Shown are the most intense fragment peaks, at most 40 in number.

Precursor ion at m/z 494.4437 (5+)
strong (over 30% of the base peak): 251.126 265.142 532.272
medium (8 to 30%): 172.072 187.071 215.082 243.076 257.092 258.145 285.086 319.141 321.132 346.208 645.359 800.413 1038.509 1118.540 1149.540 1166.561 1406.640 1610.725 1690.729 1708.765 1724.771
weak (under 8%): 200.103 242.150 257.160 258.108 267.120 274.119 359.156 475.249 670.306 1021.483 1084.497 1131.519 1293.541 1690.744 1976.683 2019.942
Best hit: no peptide assigned
Precursor neutral mass: 2467.182 Da

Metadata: Source species: Saccharomyces cerevisiae. The enzyme used for digestion was trypsin. For these measurements the instrument was Q Exactive HF. Note that fragments of known charge are reported as if singly charged.